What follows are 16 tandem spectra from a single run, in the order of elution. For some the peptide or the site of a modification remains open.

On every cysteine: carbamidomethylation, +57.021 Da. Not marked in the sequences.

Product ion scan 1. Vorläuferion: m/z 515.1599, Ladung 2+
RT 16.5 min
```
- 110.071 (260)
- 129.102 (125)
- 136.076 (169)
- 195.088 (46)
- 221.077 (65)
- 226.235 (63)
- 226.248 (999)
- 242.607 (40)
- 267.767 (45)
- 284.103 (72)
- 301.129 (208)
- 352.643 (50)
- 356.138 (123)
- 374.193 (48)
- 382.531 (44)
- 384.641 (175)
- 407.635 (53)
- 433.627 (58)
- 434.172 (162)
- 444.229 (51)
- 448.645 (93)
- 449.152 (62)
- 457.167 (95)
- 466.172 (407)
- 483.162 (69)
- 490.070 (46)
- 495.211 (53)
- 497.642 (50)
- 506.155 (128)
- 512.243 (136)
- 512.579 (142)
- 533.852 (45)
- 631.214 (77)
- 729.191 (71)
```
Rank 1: unknown

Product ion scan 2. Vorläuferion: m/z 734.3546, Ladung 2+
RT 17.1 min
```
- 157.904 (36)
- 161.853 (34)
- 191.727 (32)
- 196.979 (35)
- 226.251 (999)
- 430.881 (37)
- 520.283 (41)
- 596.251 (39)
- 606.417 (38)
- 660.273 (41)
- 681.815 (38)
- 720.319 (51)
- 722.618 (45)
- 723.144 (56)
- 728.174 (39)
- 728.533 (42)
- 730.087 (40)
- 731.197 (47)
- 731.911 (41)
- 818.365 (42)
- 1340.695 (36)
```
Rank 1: unidentified

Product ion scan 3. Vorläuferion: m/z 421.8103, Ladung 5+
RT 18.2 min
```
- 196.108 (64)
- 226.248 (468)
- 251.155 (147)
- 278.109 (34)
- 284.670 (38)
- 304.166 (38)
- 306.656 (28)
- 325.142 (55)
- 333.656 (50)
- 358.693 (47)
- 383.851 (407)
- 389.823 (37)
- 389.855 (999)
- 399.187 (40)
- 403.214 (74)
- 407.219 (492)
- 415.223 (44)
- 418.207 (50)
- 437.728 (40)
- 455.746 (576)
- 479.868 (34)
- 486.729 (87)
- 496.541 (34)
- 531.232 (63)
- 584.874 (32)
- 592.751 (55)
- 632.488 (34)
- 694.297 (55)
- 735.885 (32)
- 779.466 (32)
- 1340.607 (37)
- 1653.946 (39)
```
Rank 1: unassigned

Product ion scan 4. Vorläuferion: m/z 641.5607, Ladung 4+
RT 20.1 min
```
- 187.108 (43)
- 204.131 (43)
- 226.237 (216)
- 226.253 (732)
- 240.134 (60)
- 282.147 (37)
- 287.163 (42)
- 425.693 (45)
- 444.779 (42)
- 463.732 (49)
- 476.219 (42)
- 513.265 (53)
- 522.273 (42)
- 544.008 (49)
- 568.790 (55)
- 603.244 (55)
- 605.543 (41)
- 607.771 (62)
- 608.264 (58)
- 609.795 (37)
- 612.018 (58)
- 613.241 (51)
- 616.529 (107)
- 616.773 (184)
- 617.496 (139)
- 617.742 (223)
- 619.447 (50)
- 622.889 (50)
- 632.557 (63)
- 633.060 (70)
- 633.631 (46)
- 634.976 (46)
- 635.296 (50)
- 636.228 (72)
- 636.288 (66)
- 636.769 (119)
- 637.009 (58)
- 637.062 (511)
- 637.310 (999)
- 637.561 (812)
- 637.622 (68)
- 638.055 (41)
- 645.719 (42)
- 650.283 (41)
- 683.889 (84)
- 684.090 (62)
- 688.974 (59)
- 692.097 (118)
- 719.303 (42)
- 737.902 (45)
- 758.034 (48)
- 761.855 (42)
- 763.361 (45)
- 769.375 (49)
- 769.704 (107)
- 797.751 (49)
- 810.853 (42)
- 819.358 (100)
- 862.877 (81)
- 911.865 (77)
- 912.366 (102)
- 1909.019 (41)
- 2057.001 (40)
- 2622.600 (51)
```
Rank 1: none found

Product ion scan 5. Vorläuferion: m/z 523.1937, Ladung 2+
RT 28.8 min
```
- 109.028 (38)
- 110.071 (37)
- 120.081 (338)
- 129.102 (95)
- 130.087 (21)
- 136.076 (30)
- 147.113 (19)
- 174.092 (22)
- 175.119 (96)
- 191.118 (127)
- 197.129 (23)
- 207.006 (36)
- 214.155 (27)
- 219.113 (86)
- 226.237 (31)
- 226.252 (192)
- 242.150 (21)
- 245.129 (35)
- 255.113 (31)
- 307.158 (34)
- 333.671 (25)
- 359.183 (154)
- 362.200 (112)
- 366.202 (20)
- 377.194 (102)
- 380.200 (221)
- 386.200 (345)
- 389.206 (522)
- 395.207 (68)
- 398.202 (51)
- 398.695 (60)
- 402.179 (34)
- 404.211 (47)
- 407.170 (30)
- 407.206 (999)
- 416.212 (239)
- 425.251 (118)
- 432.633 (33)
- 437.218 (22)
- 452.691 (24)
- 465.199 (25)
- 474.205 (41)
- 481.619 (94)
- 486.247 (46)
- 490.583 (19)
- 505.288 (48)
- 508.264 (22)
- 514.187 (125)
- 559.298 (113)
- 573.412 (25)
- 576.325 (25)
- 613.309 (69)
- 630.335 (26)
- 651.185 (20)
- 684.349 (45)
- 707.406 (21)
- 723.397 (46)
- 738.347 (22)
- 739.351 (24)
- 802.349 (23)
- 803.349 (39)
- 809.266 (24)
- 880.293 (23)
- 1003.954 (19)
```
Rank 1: unidentified

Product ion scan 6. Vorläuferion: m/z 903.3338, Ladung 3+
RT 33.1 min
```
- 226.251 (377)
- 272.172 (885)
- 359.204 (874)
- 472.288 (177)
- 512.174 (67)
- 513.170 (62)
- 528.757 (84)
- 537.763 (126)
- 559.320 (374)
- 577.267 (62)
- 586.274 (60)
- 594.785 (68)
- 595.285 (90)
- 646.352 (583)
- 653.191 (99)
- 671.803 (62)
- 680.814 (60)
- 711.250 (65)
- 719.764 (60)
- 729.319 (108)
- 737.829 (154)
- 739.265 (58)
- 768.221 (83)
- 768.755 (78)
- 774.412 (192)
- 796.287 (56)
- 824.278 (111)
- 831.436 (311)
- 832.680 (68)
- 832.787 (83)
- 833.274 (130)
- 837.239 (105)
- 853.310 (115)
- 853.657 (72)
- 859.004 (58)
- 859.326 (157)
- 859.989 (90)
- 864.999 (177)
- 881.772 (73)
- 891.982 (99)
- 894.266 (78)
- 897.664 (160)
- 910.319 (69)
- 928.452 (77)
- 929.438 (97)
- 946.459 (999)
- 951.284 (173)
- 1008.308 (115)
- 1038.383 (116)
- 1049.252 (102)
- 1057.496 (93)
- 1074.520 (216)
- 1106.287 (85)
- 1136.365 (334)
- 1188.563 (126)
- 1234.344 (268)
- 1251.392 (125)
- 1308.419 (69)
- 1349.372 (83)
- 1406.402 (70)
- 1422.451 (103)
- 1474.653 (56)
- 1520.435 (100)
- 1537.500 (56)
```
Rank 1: unassigned

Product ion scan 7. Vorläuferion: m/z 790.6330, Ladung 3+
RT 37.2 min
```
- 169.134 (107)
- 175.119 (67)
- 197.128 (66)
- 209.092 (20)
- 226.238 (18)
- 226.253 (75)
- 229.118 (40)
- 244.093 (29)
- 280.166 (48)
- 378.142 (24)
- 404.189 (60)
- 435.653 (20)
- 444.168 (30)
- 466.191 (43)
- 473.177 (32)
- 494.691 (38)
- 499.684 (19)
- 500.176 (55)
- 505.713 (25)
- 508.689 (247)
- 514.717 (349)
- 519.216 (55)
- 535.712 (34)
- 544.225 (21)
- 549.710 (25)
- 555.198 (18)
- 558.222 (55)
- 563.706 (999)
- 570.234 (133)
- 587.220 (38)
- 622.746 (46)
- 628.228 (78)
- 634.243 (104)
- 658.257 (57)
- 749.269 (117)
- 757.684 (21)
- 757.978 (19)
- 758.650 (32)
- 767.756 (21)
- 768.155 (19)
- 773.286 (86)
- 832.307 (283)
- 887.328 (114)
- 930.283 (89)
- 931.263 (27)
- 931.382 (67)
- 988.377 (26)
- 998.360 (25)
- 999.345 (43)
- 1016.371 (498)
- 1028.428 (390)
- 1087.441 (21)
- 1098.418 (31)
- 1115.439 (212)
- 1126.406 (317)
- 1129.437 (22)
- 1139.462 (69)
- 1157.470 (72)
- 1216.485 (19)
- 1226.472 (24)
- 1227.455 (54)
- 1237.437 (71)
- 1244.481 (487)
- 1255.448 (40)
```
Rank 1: no confident match

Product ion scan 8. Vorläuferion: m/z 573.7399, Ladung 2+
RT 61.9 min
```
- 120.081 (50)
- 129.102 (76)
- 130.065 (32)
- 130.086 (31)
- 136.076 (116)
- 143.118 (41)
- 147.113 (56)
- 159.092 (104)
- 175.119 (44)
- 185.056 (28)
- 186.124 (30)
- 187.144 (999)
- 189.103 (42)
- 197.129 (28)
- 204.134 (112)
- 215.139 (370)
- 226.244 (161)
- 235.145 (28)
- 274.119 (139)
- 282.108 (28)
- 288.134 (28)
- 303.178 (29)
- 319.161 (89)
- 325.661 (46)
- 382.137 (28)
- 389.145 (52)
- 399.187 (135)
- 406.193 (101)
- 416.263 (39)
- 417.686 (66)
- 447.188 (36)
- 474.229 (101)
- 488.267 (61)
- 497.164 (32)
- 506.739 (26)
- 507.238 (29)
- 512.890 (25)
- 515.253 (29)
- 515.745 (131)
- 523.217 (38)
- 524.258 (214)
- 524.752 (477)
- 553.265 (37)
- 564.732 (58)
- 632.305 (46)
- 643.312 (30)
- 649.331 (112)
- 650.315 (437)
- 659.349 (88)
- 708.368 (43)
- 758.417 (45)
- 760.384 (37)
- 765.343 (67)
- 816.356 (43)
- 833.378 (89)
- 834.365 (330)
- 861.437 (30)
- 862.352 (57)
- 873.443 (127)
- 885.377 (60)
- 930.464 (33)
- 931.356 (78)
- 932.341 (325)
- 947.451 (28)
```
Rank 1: unidentified

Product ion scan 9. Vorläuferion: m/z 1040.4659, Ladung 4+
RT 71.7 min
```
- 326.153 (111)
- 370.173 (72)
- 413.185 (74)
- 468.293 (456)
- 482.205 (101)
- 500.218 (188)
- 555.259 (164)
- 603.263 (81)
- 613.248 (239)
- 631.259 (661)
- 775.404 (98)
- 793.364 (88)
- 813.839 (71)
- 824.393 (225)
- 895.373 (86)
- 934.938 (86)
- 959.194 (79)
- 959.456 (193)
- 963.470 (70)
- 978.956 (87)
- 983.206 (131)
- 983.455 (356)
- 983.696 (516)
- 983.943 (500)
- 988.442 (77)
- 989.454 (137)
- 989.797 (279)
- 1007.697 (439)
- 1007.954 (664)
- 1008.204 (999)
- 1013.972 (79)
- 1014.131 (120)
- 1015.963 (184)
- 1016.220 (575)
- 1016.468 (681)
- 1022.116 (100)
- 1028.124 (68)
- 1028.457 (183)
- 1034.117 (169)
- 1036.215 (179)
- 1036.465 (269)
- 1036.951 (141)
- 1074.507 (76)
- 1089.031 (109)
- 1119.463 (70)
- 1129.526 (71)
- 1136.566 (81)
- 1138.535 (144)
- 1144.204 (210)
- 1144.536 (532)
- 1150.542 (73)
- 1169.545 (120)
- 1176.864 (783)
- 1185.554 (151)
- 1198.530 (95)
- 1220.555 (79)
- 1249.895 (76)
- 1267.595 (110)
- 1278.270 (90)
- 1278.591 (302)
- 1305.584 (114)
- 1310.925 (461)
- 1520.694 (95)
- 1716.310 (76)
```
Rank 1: MPPSSMPGGGGYPESGHYGLSSSAGYPGQHHQAVGT[Phospho]SPVPR
Confidence: 0.90
Modifications: phosphorylation on T36
Intensity explained: 60%
Fragment matches:
```
- 326.153 (111) b3
- 370.173 (72) none
- 413.185 (74) b4
- 468.293 (456) y4
- 482.205 (101) b5-H2O
- 500.218 (188) b5
- 555.259 (164) none
- 603.263 (81) a6
- 613.248 (239) b6-H2O
- 631.259 (661) b6
- 775.404 (98) y15-H3PO4^2
- 793.364 (88) y7
- 813.839 (71) b17^2
- 824.393 (225) y15^2
- 895.373 (86) b18^2
- 934.938 (86) none
- 959.194 (79) none
- 959.456 (193) none
- 963.470 (70) y9
- 978.956 (87) none
- 983.206 (131) none
- 983.455 (356) none
- 983.696 (516) none
- 983.943 (500) none
- 988.442 (77) none
- 989.454 (137) none
- 989.797 (279) none
- 1007.697 (439) y40^4
- 1007.954 (664) y40^4+i
- 1008.204 (999) y40^4+2i
- 1013.972 (79) none
- 1014.131 (120) y29^3
- 1015.963 (184) precursor-H3PO4^4
- 1016.220 (575) precursor-H3PO4^4+i
- 1016.468 (681) precursor-H3PO4^4+2i
- 1022.116 (100) none
- 1028.124 (68) none
- 1028.457 (183) none
- 1034.117 (169) none
- 1036.215 (179) precursor-NH3^4
- 1036.465 (269) precursor-NH3^4+i
- 1036.951 (141) none
- 1074.507 (76) y10-NH3
- 1089.031 (109) none
- 1119.463 (70) b12
- 1129.526 (71) none
- 1136.566 (81) y23-H3PO4^2
- 1138.535 (144) none
- 1144.204 (210) none
- 1144.536 (532) none
- 1150.542 (73) none
- 1169.545 (120) none
- 1176.864 (783) y35^3
- 1185.554 (151) y23^2
- 1198.530 (95) none
- 1220.555 (79) y36^3
- 1249.895 (76) none
- 1267.595 (110) none
- 1278.270 (90) none
- 1278.591 (302) none
- 1305.584 (114) none
- 1310.925 (461) y39^3
- 1520.694 (95) y29^2
- 1716.310 (76) none
```

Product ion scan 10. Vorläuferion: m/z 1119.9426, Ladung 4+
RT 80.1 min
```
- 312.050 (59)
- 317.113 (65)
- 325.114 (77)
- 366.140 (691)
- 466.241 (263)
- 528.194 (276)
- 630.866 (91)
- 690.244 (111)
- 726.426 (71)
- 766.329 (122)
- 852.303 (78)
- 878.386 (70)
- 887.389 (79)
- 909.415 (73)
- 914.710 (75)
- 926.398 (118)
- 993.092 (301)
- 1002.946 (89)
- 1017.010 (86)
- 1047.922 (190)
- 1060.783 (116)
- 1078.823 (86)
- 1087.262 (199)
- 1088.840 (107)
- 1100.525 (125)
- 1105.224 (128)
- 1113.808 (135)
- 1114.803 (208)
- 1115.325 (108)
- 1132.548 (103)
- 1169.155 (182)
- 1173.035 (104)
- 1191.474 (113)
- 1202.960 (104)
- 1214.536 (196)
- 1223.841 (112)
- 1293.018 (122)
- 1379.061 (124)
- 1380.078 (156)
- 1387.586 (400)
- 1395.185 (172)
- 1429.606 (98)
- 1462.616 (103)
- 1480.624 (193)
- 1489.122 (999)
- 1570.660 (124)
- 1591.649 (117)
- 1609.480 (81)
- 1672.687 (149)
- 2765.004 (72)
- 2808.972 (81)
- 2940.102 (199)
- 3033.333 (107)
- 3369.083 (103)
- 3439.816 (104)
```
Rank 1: no reliable match

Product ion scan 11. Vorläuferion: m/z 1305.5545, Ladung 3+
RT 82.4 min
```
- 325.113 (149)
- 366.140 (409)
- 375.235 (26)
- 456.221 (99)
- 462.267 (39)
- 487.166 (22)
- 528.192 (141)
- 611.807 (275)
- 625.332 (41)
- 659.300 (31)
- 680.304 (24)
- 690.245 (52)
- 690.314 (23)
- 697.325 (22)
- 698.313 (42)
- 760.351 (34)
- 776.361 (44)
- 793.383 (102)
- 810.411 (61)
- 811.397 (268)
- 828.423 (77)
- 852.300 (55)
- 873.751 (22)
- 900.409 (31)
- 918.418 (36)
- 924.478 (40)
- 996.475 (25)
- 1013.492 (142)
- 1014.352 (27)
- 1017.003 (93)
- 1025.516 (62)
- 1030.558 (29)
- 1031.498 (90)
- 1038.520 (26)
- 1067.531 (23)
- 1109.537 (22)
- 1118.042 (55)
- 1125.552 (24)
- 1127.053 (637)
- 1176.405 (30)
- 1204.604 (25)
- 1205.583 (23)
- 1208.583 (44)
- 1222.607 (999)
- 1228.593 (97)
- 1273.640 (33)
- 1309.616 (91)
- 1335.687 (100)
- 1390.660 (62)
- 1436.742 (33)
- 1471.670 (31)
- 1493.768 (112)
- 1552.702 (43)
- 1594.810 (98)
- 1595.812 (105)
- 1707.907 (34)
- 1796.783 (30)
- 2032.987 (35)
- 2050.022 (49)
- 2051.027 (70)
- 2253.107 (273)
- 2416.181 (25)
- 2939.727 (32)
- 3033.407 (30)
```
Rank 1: no confident match

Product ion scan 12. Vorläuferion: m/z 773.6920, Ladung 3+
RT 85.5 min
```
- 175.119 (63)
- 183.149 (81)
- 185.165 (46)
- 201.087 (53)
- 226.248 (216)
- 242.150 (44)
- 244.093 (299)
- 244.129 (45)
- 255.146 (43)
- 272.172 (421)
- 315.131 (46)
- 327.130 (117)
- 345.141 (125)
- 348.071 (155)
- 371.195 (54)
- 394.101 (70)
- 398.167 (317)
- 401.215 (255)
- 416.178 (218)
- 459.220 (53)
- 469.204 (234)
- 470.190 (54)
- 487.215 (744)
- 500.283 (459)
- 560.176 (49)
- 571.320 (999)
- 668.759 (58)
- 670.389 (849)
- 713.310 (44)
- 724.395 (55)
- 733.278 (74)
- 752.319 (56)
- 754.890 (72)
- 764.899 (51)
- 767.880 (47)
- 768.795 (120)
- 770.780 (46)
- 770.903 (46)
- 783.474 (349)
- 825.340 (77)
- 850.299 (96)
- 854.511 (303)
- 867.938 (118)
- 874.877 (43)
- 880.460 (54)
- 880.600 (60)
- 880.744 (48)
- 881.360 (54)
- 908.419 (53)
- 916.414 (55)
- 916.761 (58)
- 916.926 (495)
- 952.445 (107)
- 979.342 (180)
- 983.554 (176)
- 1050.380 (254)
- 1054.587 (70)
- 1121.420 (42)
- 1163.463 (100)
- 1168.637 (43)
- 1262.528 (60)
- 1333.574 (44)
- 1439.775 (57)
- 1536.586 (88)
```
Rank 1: DQTAAPES[Phospho]PSSNAEALVAVEPR
Confidence: 0.90
Modifications: phosphorylation on S8
Intensity explained: 75%
Fragment matches:
```
- 175.119 (63) y1
- 183.149 (81) none
- 185.165 (46) none
- 201.087 (53) internal AE
- 226.248 (216) none
- 242.150 (44) none
- 244.093 (299) b2
- 244.129 (45) internal TAA
- 255.146 (43) y2-NH3
- 272.172 (421) y2
- 315.131 (46) internal NAE
- 327.130 (117) b3-H2O
- 345.141 (125) b3
- 348.071 (155) none
- 371.195 (54) none
- 394.101 (70) internal PES[Phospho]
- 398.167 (317) b4-H2O
- 401.215 (255) y3
- 416.178 (218) b4
- 459.220 (53) a5
- 469.204 (234) b5-H2O
- 470.190 (54) b5-NH3
- 487.215 (744) b5
- 500.283 (459) y4
- 560.176 (49) none
- 571.320 (999) y5
- 668.759 (58) none
- 670.389 (849) y6
- 713.310 (44) b7
- 724.395 (55) none
- 733.278 (74) none
- 752.319 (56) none
- 754.890 (72) y15-H3PO4^2
- 764.899 (51) none
- 767.880 (47) none
- 768.795 (120) none
- 770.780 (46) none
- 770.903 (46) none
- 783.474 (349) y7
- 825.340 (77) none
- 850.299 (96) none
- 854.511 (303) y8
- 867.938 (118) y17-H3PO4^2
- 874.877 (43) none
- 880.460 (54) none
- 880.600 (60) none
- 880.744 (48) none
- 881.360 (54) none
- 908.419 (53) y17-NH3^2
- 916.414 (55) none
- 916.761 (58) none
- 916.926 (495) y17^2
- 952.445 (107) y18^2
- 979.342 (180) none
- 983.554 (176) y9
- 1050.380 (254) none
- 1054.587 (70) y10
- 1121.420 (42) none
- 1163.463 (100) none
- 1168.637 (43) y11
- 1262.528 (60) none
- 1333.574 (44) none
- 1439.775 (57) none
- 1536.586 (88) b15
```

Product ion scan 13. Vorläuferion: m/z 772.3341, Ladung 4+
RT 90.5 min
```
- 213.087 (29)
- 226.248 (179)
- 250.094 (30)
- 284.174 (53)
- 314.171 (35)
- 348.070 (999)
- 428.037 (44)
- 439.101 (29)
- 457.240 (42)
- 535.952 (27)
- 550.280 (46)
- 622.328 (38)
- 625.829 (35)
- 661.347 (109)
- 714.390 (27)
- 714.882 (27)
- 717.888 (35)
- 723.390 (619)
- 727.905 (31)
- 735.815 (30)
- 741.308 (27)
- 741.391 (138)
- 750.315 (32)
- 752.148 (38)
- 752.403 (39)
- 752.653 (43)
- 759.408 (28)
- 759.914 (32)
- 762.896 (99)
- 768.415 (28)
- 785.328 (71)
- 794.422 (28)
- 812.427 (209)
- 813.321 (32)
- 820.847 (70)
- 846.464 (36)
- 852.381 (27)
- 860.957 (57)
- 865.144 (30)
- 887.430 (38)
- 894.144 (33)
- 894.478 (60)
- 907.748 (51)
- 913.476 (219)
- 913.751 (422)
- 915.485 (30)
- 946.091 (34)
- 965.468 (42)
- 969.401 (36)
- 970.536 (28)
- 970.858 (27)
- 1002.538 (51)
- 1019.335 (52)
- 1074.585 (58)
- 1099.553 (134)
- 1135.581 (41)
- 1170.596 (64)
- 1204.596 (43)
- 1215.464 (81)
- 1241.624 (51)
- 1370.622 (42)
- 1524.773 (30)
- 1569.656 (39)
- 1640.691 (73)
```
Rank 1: none found

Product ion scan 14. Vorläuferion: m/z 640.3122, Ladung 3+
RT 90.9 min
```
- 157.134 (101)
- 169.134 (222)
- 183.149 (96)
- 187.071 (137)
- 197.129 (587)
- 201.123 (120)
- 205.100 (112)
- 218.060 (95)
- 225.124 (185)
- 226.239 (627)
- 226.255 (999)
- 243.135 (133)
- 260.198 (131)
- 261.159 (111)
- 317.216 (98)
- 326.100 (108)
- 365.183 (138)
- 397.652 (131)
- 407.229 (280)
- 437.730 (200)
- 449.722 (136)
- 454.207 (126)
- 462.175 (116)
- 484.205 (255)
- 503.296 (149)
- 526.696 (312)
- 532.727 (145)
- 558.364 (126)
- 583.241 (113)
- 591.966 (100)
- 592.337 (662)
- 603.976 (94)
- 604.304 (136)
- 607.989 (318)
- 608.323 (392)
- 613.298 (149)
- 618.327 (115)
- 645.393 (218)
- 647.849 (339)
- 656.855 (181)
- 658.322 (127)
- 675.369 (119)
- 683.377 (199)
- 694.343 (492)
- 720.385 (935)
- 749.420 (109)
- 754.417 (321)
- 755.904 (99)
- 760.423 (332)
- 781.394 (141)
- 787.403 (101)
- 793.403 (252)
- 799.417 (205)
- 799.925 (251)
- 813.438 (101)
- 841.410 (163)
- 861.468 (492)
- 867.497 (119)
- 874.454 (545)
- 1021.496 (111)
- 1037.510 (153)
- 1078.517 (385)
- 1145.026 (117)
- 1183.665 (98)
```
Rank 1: none found

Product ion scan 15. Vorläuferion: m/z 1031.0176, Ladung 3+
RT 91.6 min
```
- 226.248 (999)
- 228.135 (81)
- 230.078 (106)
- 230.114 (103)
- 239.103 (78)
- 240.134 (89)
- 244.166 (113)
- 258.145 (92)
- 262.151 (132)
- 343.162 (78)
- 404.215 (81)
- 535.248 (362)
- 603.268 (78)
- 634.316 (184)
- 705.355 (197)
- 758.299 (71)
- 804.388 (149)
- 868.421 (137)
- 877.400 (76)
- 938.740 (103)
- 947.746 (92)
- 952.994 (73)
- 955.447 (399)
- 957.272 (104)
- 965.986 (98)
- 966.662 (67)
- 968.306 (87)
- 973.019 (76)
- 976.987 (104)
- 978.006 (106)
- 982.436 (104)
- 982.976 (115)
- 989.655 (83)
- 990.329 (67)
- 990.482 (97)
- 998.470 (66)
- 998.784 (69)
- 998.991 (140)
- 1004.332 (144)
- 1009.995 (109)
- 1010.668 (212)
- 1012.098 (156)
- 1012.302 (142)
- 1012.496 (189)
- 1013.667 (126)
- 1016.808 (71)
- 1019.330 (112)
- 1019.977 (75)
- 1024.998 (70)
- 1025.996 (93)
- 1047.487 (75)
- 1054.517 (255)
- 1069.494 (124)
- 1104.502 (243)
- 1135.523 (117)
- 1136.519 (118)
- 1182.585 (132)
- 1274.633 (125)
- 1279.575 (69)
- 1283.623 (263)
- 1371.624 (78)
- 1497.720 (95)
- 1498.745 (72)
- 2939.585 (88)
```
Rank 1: unassigned

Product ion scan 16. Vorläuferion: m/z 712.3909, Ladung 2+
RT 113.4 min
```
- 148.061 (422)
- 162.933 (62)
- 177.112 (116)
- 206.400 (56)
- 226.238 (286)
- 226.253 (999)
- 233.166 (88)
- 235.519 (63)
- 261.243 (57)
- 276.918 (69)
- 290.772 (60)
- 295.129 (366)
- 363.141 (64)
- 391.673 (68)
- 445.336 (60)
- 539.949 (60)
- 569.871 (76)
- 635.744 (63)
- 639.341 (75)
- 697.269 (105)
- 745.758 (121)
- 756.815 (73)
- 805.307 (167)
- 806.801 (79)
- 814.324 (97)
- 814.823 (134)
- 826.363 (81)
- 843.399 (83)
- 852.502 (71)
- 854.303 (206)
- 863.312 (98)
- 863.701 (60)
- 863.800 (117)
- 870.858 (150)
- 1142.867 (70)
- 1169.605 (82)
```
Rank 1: no confident match

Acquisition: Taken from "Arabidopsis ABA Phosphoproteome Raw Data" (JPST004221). Sample from Arabidopsis thaliana. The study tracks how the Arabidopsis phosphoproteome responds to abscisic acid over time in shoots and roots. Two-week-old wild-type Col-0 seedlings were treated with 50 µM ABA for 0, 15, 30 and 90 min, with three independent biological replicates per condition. Sample details: strain: Col-0; genotype: wild type; material: shoot; treatment: abscisic acid (ABA); dose: 50 µM; time: 90 min; extract: phosphopeptide enrichment (HAMMOC). Proteins were cut into peptides with trypsin. For these measurements the instrument was Q Exactive and fragmentation was done by HCD.